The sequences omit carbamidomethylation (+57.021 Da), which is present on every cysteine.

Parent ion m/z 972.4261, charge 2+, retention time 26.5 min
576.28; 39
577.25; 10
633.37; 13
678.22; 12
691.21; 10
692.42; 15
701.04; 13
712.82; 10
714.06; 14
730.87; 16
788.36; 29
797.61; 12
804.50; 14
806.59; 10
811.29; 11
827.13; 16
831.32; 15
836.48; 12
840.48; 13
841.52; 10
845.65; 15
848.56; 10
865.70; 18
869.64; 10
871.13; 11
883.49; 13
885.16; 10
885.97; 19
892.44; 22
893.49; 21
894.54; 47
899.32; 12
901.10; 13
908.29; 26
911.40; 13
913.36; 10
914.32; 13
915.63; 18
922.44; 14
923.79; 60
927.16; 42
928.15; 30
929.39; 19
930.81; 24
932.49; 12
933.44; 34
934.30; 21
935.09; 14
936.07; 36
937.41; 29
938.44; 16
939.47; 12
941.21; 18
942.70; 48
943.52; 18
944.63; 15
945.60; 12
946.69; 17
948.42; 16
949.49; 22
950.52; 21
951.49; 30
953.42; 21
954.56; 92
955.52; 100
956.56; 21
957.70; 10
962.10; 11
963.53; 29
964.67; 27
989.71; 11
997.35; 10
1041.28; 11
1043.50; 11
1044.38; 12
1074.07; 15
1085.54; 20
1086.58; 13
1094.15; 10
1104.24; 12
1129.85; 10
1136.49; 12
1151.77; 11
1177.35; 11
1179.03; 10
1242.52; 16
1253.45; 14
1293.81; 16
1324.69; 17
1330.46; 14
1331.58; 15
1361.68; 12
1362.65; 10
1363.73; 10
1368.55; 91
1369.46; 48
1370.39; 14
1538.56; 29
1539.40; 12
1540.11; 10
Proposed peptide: CVCAEGYRQEDGICVK
Assignment confidence: good
Modifications: only the fixed ones; Formula: C78H126N24O28S3; Calculated mass: 1942.8336 Da; Mass error: +2.1 ppm; Bonds covered: 5 of 15; Protein match: Protein disulfide isomerase Creld1 (Creld1, Q91XD7); Measured neutral mass: 1942.838 Da; Stretches of unproven order: C1-E5, G6-R8, Q9-E10, G12-I13, C14-K16
Fragment annotation: y5+ 576.28 | y6+ +D 691.21 | y8+ +QE 948.42 | y11+ +GYR 1324.69 | b10+ 1253.45 | b11+ +D 1368.55 | b13+ +GI 1538.56 | precursor-H2O++ 963.53 | y5+ M+1 577.25 | b11+ M+1 1369.46 | b13+ M+1 1539.40

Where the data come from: Source organism: Mus musculus. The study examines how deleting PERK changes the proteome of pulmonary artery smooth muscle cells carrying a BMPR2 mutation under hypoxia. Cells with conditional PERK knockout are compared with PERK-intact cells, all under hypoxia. Sample details: material: pulmonary artery smooth muscle cells; genotype: BMPR2 mutant, PERK conditional knockout; treatment: hypoxia. Digestion was done with trypsin. Which instrument? Orbitrap Fusion ETD. Fragments were measured at unit resolution, so match them within 0.5 m/z.